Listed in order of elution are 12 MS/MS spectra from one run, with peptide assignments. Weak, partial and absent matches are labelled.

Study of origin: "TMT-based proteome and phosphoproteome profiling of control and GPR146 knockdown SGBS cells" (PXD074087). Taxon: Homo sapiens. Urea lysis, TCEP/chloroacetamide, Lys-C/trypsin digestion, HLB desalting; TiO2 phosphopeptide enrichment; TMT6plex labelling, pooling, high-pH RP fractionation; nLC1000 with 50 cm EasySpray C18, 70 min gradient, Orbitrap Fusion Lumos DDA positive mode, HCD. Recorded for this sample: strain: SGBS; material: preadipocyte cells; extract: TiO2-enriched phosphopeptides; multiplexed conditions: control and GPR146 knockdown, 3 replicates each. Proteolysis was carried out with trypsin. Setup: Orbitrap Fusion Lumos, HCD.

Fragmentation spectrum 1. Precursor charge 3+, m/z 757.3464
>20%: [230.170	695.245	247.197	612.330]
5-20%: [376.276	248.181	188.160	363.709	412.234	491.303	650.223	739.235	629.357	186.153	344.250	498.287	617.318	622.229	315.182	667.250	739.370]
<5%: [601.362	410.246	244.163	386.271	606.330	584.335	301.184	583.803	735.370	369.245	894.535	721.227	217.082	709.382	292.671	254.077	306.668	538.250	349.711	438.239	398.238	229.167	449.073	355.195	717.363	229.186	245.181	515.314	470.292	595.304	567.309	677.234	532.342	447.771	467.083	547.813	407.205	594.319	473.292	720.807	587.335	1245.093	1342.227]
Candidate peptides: {"[TMT6plex]-RENPPVEDSS[Phospho]DEDDK[TMT6plex]": "50%", "[TMT6plex]-RENPPVEDS[Phospho]SDEDDK[TMT6plex]": "45%"}
Peak assignments, assuming the first: 230.170 = intact tag; 306.668 = b3-NH3++; 315.182 = b3++; 355.195 = b4-NH3++; 363.709 = b4++; 376.276 = y1+; 386.271 = b1+; 412.234 = b5++; 473.292 = y2-H2O+; 491.303 = y2+; 498.287 = b2-NH3+; 515.314 = b2+; 538.250 = PPVED internal; 583.803 = b8++; 601.362 = a3+; 606.330 = y3+; 612.330 = b3-NH3+; 629.357 = b3+; 709.382 = b4-NH3+; 717.363 = y4-H2O+; 735.370 = y4+

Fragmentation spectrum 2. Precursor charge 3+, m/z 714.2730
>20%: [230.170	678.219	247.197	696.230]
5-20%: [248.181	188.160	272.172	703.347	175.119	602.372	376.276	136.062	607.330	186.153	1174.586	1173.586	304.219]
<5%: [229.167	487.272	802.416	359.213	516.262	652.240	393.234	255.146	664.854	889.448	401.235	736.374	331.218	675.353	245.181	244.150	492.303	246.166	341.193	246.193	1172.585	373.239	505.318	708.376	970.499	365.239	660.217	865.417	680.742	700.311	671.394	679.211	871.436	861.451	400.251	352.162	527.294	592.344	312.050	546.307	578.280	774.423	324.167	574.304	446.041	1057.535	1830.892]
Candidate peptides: {"[TMT6plex]-YVDEENSDGET[Phospho]S[Phospho]NHR": "55%", "[TMT6plex]-YVDEENS[Phospho]DGETS[Phospho]NHR": "20%", "[TMT6plex]-YVDEENS[Phospho]DGET[Phospho]SNHR": "10%"}
Peak assignments, assuming the first: 175.119 = y1+; 230.170 = intact tag; 365.239 = a1+; 393.234 = b1+; 492.303 = b2+; 607.330 = b3+; 708.376 = a4+; 736.374 = b4+; 865.417 = b5+

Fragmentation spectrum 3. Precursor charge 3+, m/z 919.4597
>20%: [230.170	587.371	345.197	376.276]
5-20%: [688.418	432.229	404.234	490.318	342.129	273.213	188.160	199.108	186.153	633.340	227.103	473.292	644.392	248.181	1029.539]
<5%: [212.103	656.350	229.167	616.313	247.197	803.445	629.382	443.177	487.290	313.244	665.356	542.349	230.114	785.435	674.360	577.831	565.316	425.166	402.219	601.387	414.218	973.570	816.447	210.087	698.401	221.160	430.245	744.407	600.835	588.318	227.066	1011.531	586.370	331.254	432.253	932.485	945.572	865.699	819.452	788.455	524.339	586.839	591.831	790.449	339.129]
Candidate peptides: {"[TMT6plex]-DSPSK[TMT6plex]SS[Phospho]AEAQTPEDTPNK[TMT6plex]": "40%", "[TMT6plex]-DSPSK[TMT6plex]SSAEAQT[Phospho]PEDTPNK[TMT6plex]": "30%", "[TMT6plex]-DSPSK[TMT6plex]S[Phospho]SAEAQTPEDTPNK[TMT6plex]": "25%"}
Peak assignments, assuming the first: 199.108 = TP internal; 212.103 = PN internal; 227.103 = PE internal; 230.114 = QT internal; 230.170 = intact tag; 342.129 = PED internal; 345.197 = b1+; 376.276 = y1+; 404.234 = a2+; 414.218 = b2-H2O+; 432.229 = b2+; 443.177 = TPED internal; 473.292 = y2-NH3+; 487.290 = b5++; 490.318 = y2+; 524.339 = PSK[TMT6plex]-H2O internal; 542.349 = PSK[TMT6plex] internal; 565.316 = b7-H3PO4++; 587.371 = y3+; 588.318 = a4+; 600.835 = b8-H3PO4++; 616.313 = b4+; 629.382 = SPSK[TMT6plex] internal; 688.418 = y4+; 785.435 = y5-H2O+; 803.445 = y5+; 932.485 = y6+; 945.572 = a5+; 973.570 = b5+; 1011.531 = y7-H2O+; 1029.539 = y7+

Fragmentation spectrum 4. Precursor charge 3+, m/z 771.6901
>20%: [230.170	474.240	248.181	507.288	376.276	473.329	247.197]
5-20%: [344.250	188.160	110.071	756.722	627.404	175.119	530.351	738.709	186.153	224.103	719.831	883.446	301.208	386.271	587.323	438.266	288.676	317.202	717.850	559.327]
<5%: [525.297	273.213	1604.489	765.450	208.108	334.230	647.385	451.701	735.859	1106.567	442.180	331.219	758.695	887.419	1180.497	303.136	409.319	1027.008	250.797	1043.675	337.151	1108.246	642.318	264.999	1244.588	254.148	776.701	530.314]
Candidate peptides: {"[TMT6plex]-AHS[Phospho]PAEGASVESSS[Phospho]PGPK[TMT6plex]": "55%", "[TMT6plex]-AHS[Phospho]PAEGASVES[Phospho]SSPGPK[TMT6plex]": "15%", "[TMT6plex]-AHS[Phospho]PAEGASVESS[Phospho]SPGPK[TMT6plex]": "15%", "[TMT6plex]-AHS[Phospho]PAEGAS[Phospho]VESSSPGPK[TMT6plex]": "5%"}
Peak assignments, assuming the first: 110.071 = immonium H; 230.170 = intact tag; 254.148 = b3-H3PO4++; 273.213 = a1+; 301.208 = b1+; 303.136 = b3++; 376.276 = y1+; 438.266 = b2+; 451.701 = b6++; 473.329 = y2+; 507.288 = b3-H3PO4+; 530.351 = y3+; 627.404 = y4+

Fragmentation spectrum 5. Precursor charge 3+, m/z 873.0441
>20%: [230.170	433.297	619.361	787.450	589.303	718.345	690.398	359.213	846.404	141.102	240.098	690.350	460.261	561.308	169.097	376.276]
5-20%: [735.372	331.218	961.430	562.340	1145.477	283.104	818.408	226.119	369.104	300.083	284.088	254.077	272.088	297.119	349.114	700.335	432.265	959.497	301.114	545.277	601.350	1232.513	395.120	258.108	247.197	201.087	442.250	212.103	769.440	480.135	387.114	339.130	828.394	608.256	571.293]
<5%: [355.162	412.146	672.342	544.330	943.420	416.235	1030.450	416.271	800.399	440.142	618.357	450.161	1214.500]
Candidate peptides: {"[TMT6plex]-ETEEQDS[Phospho]DSAEQGDPAGEGK[TMT6plex]": "95%"}
Precursor mass error: -0.5 ppm
Peak assignments: 141.102 = PA-CO internal; 169.097 = PA internal; 201.087 = AE internal; 226.119 = PAG internal; 230.170 = intact tag; 240.098 = EQ-H2O internal; 258.108 = EQ internal; 301.114 = QGD internal; 331.218 = a1+; 355.162 = PAGE internal; 359.213 = b1+; 376.276 = y1+; 416.271 = y2-NH3+; 432.265 = a2+; 433.297 = y2+; 442.250 = b2-H2O+; 460.261 = b2+; 544.330 = y3-H2O+; 561.308 = a3+; 562.340 = y3+; 571.293 = b3-H2O+; 589.303 = b3+; 601.350 = y4-H2O+; 619.361 = y4+; 690.350 = a4+; 690.398 = y5+; 700.335 = b4-H2O+; 718.345 = b4+; 769.440 = y6-H2O+; 787.450 = y6+; 818.408 = a5+; 828.394 = b5-H2O+; 846.404 = b5+; 943.420 = b6-H2O+; 959.497 = y8+; 961.430 = b6+; 1030.450 = b7-H3PO4+; 1145.477 = b8-H3PO4+; 1232.513 = b9-H3PO4+

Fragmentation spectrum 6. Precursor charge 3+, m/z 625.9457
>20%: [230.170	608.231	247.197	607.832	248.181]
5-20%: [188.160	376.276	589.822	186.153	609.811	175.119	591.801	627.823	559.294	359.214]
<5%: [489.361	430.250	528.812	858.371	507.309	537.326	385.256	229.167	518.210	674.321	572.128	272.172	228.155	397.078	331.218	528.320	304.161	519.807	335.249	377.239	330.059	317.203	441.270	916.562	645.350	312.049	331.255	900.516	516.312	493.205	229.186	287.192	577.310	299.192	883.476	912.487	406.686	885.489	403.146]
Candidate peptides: {"[TMT6plex]-EAEDS[Phospho]DSDDNIK[TMT6plex]": "65%", "[TMT6plex]-EAEDSDS[Phospho]DDNIK[TMT6plex]": "20%"}
Peak assignments, assuming the first: 230.170 = intact tag; 331.218 = a1+; 359.214 = b1+; 376.276 = y1+; 430.250 = b2+; 489.361 = y2+; 559.294 = b3+; 674.321 = b4+; 858.371 = b6-H3PO4+

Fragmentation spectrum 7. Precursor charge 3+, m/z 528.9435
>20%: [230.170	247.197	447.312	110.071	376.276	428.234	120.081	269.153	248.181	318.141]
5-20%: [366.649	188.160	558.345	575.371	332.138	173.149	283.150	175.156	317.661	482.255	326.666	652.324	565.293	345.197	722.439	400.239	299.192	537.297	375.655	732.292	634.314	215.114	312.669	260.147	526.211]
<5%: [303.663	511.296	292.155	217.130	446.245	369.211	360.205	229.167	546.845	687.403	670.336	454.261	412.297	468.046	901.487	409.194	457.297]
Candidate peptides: {"[TMT6plex]-S[Phospho]EHSLFQAK[TMT6plex]": "99%"}
Precursor mass error: -1.8 ppm
Peak assignments: 110.071 = immonium H; 120.081 = immonium F; 230.170 = intact tag; 283.150 = b3-H3PO4++; 326.666 = b4-H3PO4++; 332.138 = b3++; 366.649 = b4-H2O++; 375.655 = b4++; 376.276 = y1+; 428.234 = b2-H3PO4+; 447.312 = y2+; 526.211 = b2+; 558.345 = y3-NH3+; 565.293 = b3-H3PO4+; 575.371 = y3+; 652.324 = b4-H3PO4+; 722.439 = y4+; 732.292 = b4-H2O+

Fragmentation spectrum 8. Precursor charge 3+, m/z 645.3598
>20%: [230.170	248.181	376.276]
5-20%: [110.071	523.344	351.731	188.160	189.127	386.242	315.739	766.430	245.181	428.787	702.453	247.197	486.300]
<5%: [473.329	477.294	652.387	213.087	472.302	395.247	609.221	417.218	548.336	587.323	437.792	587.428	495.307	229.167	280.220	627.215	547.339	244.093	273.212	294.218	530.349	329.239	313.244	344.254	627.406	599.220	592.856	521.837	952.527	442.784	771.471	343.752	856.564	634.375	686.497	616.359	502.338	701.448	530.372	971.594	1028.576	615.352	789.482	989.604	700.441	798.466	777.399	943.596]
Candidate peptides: {"[TMT6plex]-K[TMT6plex]DS[Phospho]LSVNEFK[TMT6plex]": "95%"}
Precursor mass error: +2.3 ppm
Peak assignments: 230.170 = intact tag; 294.218 = b1++; 351.731 = b2++; 376.276 = y1+; 386.242 = b3-H3PO4++; 442.784 = b4-H3PO4++; 486.300 = b5-H3PO4++; 523.344 = y2+; 587.428 = b1+; 592.856 = b7-H3PO4++; 634.375 = y3-H2O+; 652.387 = y3+; 702.453 = b2+; 766.430 = y4+; 771.471 = b3-H3PO4+; 952.527 = y6+; 971.594 = b5-H3PO4+

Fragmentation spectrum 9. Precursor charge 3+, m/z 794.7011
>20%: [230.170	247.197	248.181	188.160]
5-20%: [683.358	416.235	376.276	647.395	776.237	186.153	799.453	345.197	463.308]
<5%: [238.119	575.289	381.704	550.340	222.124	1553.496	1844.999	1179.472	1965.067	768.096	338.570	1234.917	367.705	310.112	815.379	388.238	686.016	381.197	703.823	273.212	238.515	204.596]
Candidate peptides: {"[TMT6plex]-DAPTS[Phospho]PASVASSSST[Phospho]PSSK[TMT6plex]": "20%", "[TMT6plex]-DAPTS[Phospho]PASVASSSS[Phospho]TPSSK[TMT6plex]": "10%", "[TMT6plex]-DAPTS[Phospho]PASVASSS[Phospho]STPSSK[TMT6plex]": "10%", "[TMT6plex]-DAPTS[Phospho]PASVASS[Phospho]SSTPSSK[TMT6plex]": "5%"}
Peak assignments, assuming the first: 230.170 = intact tag; 345.197 = b1+; 376.276 = y1+; 388.238 = a2+; 416.235 = b2+; 463.308 = y2+; 550.340 = y3+; 647.395 = y4+; 683.358 = b5-H3PO4+

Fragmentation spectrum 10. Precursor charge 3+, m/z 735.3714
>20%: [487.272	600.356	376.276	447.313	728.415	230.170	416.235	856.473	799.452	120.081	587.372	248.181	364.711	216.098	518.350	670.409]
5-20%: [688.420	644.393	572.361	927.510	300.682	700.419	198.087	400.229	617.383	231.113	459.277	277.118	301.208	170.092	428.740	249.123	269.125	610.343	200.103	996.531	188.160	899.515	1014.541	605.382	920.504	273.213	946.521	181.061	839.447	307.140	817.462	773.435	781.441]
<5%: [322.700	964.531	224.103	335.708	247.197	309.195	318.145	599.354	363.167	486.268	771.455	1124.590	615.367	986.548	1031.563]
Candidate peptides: {"[TMT6plex]-ADALQAGASQFET[Phospho]SAAK[TMT6plex]": "65%", "[TMT6plex]-ADALQAGASQFETS[Phospho]AAK[TMT6plex]": "30%"}
Peak assignments, assuming the first: 120.081 = immonium F; 198.087 = SQ-H2O internal; 200.103 = QA internal; 216.098 = SQ internal; 230.170 = intact tag; 249.123 = FE-CO internal; 273.213 = a1+; 277.118 = FE internal; 301.208 = b1+; 363.167 = SQF internal; 376.276 = y1+; 416.235 = b2+; 447.313 = y2+; 459.277 = a3+; 487.272 = b3+; 518.350 = y3+; 572.361 = a4+; 587.372 = y4-H2O+; 600.356 = b4+; 605.382 = y4+; 688.420 = y5-H3PO4+; 700.419 = a5+; 728.415 = b5+; 771.455 = a6+; 781.441 = b6-H2O+; 799.452 = b6+; 817.462 = y6-H3PO4+; 839.447 = b7-NH3+; 856.473 = b7+; 899.515 = a8+; 927.510 = b8+; 964.531 = y7-H3PO4+; 986.548 = a9+; 996.531 = b9-H2O+; 1014.541 = b9+; 1124.590 = b10-H2O+

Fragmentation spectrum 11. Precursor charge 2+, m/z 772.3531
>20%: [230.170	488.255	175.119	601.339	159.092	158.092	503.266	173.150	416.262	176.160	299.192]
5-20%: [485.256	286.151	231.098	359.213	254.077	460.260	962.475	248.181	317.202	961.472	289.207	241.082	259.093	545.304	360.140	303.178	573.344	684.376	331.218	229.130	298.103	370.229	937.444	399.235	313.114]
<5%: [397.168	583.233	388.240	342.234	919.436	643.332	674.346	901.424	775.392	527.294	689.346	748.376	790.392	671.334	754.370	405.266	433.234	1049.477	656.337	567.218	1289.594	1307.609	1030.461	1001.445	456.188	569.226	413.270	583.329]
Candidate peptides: {"[TMT6plex]-S[Phospho]ADWTEELGAR": "99%"}
Precursor mass error: -0.1 ppm
Peak assignments: 158.092 = y1-NH3+; 159.092 = immonium W; 175.119 = y1+; 229.130 = y2-NH3+; 230.170 = intact tag; 286.151 = y3-NH3+; 303.178 = y3+; 360.140 = TEE internal; 370.229 = b2-H3PO4+; 397.168 = b1+; 399.235 = y4-NH3+; 416.262 = y4+; 485.256 = b3-H3PO4+; 527.294 = y5-H2O+; 545.304 = y5+; 583.233 = b3+; 656.337 = y6-H2O+; 671.334 = b4-H3PO4+; 674.346 = y6+; 775.392 = y7+; 901.424 = b6-H3PO4+; 961.472 = y8+; 962.475 = y8+ M+1; 1030.461 = b7-H3PO4+

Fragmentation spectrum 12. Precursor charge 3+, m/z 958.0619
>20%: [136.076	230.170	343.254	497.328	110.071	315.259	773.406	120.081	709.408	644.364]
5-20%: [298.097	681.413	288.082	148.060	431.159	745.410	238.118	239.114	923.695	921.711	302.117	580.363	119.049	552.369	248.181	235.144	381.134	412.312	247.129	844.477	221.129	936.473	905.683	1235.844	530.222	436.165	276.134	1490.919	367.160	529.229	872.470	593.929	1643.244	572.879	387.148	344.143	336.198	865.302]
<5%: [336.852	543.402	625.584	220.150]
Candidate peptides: {"[TMT6plex]-LPGM[Oxidation]EYVDGDFQC[Carbamidomethyl]HTFDS[Phospho]SNVE": "30%", "[TMT6plex]-LPGM[Oxidation]EYVDGDFQC[Carbamidomethyl]HTFDSS[Phospho]NVE": "25%", "[TMT6plex]-LPGM[Oxidation]EYVDGDFQC[Carbamidomethyl]HT[Phospho]FDSSNVE": "25%", "[TMT6plex]-LPGM[Oxidation]EY[Phospho]VDGDFQC[Carbamidomethyl]HTFDSSNVE": "10%"}
Peak assignments, assuming the first: 110.071 = immonium H; 120.081 = immonium F; 136.076 = immonium Y; 148.060 = y1+; 230.170 = intact tag; 239.114 = HT internal; 247.129 = y2+; 276.134 = FQ internal; 288.082 = DGD internal; 298.097 = C[Carbamidomethyl]H internal; 302.117 = PGM[Oxidation] internal; 315.259 = a1+; 343.254 = b1+; 344.143 = y3-NH3+; 387.148 = VDGD internal; 412.312 = a2+; 431.159 = PGM[Oxidation]E internal; 436.165 = FQC[Carbamidomethyl] internal; 497.328 = b3+; 580.363 = b4-CH4SO+; 644.364 = b4+; 709.408 = b5-CH4SO+; 745.410 = a5+; 773.406 = b5+; 872.470 = b6-CH4SO+; 936.473 = b6+